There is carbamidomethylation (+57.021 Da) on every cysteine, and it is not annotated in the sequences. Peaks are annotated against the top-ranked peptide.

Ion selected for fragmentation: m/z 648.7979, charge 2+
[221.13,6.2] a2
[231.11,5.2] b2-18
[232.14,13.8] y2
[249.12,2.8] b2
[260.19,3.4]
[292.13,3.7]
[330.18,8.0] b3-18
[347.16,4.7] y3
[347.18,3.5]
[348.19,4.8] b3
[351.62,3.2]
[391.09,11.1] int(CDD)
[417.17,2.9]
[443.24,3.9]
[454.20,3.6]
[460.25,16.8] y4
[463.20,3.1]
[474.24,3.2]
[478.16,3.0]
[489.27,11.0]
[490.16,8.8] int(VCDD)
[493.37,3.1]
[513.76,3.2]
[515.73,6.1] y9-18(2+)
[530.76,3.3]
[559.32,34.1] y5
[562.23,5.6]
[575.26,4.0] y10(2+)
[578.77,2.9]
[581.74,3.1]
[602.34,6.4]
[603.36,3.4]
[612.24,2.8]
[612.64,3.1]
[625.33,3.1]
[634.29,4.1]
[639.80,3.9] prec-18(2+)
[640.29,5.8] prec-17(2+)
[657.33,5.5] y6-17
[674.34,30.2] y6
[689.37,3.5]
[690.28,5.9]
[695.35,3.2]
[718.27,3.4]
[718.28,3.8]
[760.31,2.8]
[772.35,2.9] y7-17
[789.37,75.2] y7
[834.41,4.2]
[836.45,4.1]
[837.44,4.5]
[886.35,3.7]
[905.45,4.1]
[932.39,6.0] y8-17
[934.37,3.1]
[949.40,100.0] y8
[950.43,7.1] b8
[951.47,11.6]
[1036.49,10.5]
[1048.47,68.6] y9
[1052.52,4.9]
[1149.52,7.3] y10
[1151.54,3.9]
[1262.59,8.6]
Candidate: FTVCDDVLDGR [99%]
Modified residues: only the fixed ones
Mass error: -0.3 ppm
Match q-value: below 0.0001
Stretches of unproven order: G10-R11

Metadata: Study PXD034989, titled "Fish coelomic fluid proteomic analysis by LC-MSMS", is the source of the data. The peptides come from proteins digested with trypsin. The data come from timsTOF Pro.